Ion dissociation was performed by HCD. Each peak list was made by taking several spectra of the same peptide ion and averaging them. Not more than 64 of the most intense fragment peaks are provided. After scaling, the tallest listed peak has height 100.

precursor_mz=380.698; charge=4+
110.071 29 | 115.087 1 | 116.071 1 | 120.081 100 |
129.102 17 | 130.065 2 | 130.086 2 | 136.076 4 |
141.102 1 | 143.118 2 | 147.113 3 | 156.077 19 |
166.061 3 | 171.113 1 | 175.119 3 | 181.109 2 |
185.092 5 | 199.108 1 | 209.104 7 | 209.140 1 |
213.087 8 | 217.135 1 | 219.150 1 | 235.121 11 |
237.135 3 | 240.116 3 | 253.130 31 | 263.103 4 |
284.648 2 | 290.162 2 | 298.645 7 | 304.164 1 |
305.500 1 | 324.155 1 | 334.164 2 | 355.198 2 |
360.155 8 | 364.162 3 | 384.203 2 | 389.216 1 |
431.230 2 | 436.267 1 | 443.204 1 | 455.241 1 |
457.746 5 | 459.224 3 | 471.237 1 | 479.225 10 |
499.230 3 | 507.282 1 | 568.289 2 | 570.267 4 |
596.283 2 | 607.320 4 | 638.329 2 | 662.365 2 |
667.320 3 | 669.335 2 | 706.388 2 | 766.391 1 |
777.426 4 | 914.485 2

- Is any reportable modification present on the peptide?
  Negative.

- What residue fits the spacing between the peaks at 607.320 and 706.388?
  The peaks are 99.068 apart, matching valine (V) with residue mass 99.068.

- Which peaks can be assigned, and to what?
  110.071 [Imm-H]; 120.081 [Imm-F]; 143.118 [int. AV-CO]; 156.077 [y(1)]; 171.113 [int. AV]; 181.109 [int. HA-CO]; 185.092 [int. PD-CO]; 209.104 [int. HA]; 209.140 [int. VH-CO]; 213.087 [int. PD]; 217.135 [a(2)]; 235.121 [y(2)-H2O]; 237.135 [int. VH]; 240.116 [y(4)++]; 253.130 [y(2)]; 263.103 [int. DF]; 304.164 [y(5)++]; 305.500 [y(8)+++]; 324.155 [int. PEP]; 355.198 [int. KPE]; 360.155 [b(3)]; 364.162 [y(3)-H2O]; 384.203 [int. FVH]; 389.216 [y(7)++]; 436.267 [int. HAVK]; 455.241 [int. FVHA]; 457.746 [y(8)++]; 459.224 [int. PDFV]; 479.225 [y(4)]; 499.230 [int. DFVH]; 507.282 [y(9)++]; 596.283 [int. PDFVH]; 607.320 [y(5)]; 638.329 [y(11)++]; 667.320 [int. PDFVHA]; 706.388 [y(6)]; 777.426 [y(7)]; 914.485 [y(8)]

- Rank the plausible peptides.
  FPDFVHAVKPEPH
Posterior probability: 0.99

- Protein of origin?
  Catalase HPII (katE, P21179), residues 214 to 226.

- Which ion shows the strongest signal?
  m/z 120.081: Imm-F, the immonium ion of phenylalanine.

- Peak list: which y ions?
  y1, y2, y4, y5, y6, y7, y8, y9 and y11.